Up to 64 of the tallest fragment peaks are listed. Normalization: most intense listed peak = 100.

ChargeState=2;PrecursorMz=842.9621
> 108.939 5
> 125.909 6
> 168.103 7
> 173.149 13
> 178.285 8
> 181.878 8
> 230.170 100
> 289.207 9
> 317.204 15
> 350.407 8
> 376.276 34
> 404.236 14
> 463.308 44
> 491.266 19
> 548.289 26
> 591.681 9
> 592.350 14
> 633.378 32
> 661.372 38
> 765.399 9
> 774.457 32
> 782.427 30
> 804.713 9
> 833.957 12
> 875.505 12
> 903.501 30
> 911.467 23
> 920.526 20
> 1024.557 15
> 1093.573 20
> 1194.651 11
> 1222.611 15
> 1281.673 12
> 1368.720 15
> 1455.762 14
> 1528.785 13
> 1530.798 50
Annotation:
| m/z | ion |
|---|---|
| 376.276 | y1 |
| 463.308 | y2 |
| 592.350 | y3 |
| 782.427 | y4 |
| 911.467 | y5 |
| 1024.557 | y6 |
| 1194.651 | y8 |
| 1368.720 | y10 |
| 317.204 | b1 |
| 404.236 | b2 |
| 491.266 | b3 |
| 548.289 | b4 |
| 661.372 | b5 |
| 774.457 | b6 |
| 903.501 | b7 |
| 1093.573 | b8 |
| 1222.611 | b9 |
| 765.399 | y4-NH3 |
| 289.207 | a1 |
| 633.378 | a5 |
| 875.505 | a7 |
| 833.957 | prec-H2O(2+) |
| 230.170 | tag ion |
Suggested sequence: [TMT6plex]-SSSGLLEW[Trp->Kynurenin]ESK[TMT6plex], probability 90%
Elemental formula: C68[13C]8H123N15[15N]2O25; Error: +0.7 ppm; Matched intensity: 76%; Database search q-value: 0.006; Stretches of unproven order: none

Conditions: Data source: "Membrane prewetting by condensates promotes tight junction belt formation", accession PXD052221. The sample derives from Canis lupus familiaris. The sample: strain: MDCK-II. Proteins were digested with trypsin. Acquisition was done on Orbitrap Fusion Lumos.